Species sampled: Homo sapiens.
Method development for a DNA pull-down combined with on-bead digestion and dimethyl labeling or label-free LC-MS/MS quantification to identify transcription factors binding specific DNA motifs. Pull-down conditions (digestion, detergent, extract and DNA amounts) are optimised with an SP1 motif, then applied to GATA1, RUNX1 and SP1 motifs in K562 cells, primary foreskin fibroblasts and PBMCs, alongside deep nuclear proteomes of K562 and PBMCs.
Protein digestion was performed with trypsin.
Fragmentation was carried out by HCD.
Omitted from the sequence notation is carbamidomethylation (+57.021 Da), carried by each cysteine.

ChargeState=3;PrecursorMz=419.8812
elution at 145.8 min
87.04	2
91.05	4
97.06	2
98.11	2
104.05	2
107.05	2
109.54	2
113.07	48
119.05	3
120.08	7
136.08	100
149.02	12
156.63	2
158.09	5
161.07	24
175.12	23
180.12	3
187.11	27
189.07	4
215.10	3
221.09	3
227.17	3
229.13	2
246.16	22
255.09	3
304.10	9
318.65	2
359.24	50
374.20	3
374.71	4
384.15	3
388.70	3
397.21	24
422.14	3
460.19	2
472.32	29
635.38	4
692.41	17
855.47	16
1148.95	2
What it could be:
#1 GMDVYGYLLAR - 0.99
PTMs: none
Elemental formula: C57H88N14O16S
Theoretical neutral mass: 1256.6223 Da
Share of listed intensity explained: 72%
Bonds covered: 9 of 10
Observed mass: 1256.622 Da
Matched peaks:
87.04	2 [unknown]
91.05	4 [unknown]
97.06	2 [unknown]
98.11	2 [unknown]
104.05	2 [imm M]
107.05	2 [unknown]
109.54	2 [unknown]
113.07	48 [unknown]
119.05	3 [unknown]
120.08	7 [unknown]
136.08	100 [imm Y]
149.02	12 [unknown]
156.63	2 [unknown]
158.09	5 [y1-NH3]
161.07	24 [a2]
175.12	23 [y1]
180.12	3 [y3++]
187.11	27 [int DV-CO]
189.07	4 [b2]
215.10	3 [int DV]
221.09	3 [int YG]
227.17	3 [int LL]
229.13	2 [y2-NH3]
246.16	22 [y2]
255.09	3 [unknown]
304.10	9 [b3]
318.65	2 [unknown]
359.24	50 [y3]
374.20	3 [unknown]
374.71	4 [unknown]
384.15	3 [int YGY]
388.70	3 [unknown]
397.21	24 [unknown]
422.14	3 [unknown]
460.19	2 [unknown]
472.32	29 [y4]
635.38	4 [y5]
692.41	17 [y6]
855.47	16 [y7]
1148.95	2 [unknown]